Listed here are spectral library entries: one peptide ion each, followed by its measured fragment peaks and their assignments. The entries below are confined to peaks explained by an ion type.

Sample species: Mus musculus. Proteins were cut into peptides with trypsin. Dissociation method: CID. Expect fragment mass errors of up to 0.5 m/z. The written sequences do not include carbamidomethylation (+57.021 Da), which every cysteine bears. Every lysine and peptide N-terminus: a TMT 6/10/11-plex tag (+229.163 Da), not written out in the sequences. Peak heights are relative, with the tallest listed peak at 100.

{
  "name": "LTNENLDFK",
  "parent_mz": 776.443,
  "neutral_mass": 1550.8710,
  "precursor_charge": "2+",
  "mz": [315.20,343.32,444.26,505.29,523.36,558.31,620.40,638.26,687.23,688.16,751.36,767.65,801.35,865.29,914.51,976.43,994.34,1012.36,1029.55,1108.44,1176.47,1209.54,1210.67],
  "rel_int": [3,8,5,2,99,4,6,9,13,2,6,71,5,12,8,3,5,3,100,9,7,17,2],
  "assignment": ["a1","b1","b2","y2-H2O","y2","b3","y3-H2O","y3","b4","b4 iso1","y4","precursor-H2O^2","b5","y5","b6","y6-H2O","y6","b7-NH3","b7","y7","b8","y8","y8 iso1"]
}
Probability: 99%

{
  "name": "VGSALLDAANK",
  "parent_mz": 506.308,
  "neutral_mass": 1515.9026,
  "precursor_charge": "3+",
  "mz": [374.38,376.34,377.45,385.87,443.39,478.79,490.30,491.43,500.32,514.33,544.24,561.24,562.42,571.39,632.22,657.23,658.27,747.24,885.31],
  "rel_int": [5,16,3,15,19,100,47,10,21,68,13,18,4,11,2,10,2,3,5],
  "assignment": ["y5^2","y1","y1 iso1","b6^2","b7^2","b8^2","y2","y2 iso1","precursor-H2O^3","b9^2","b4","y3","y3 iso1","b10^2","y4","b5","b5 iso1","y5","b7"]
}
Probability: 99%

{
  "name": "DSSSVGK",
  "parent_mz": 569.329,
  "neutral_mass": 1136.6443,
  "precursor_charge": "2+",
  "mz": [345.15,376.19,404.17,432.15,433.22,434.17,490.92,500.99,519.07,520.04,532.22,560.30,588.09,601.23,606.07,619.23,620.30,687.13,705.11,762.17,763.20,793.43],
  "rel_int": [57,15,6,20,58,5,8,3,16,3,23,100,5,2,23,26,3,8,30,11,3,75],
  "assignment": ["b1","y1","a2","b2","y2","y2 iso1","a3","b3-H2O","b3","b3 iso1","y3","precursor-H2O^2","b4-H2O","y4-H2O","b4","y4","y4 iso1","b5-H2O","b5","b6","b6 iso1","y6"]
}
Probability: 99%